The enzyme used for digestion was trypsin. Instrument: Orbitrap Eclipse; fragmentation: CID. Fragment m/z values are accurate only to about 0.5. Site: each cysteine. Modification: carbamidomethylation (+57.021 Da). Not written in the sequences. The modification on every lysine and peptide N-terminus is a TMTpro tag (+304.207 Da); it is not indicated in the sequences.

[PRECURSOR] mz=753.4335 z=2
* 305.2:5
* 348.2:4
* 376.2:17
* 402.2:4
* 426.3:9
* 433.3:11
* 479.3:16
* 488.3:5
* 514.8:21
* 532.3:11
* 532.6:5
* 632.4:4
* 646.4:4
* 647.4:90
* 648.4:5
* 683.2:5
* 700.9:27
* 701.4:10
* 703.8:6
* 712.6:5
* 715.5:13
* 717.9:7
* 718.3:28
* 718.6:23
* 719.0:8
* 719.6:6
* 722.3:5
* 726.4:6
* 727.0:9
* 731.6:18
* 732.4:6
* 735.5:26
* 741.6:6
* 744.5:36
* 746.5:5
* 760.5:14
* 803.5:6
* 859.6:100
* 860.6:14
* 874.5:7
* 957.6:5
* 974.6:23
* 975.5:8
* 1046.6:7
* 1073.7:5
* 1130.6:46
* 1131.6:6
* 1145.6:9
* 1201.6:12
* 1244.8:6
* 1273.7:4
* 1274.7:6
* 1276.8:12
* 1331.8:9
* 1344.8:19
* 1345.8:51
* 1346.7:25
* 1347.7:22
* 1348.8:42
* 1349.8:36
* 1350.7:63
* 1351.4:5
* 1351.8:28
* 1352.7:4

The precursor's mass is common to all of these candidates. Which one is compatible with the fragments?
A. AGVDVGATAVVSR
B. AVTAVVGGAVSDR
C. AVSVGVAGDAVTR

Chosen: A (AGVDVGATAVVSR).

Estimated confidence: 0.99
Annotation: 859.6 is y9, 647.4 is b4, 1130.6 is y12, 744.5 is parent-H2O++, 974.6 is y10, 376.2 is b1, 760.5 is y8, 860.6 is y9 isotope, 433.3 is b2, 532.3 is b3, 1145.6 is b10, 1331.8 is b12, 874.5 is b7, 1046.6 is b9, 1244.8 is b11, 1131.6 is y12 isotope, 803.5 is b6, 746.5 is b5, 648.4 is b4 isotope, 1073.7 is y11, 348.2 is a1, 632.4 is y6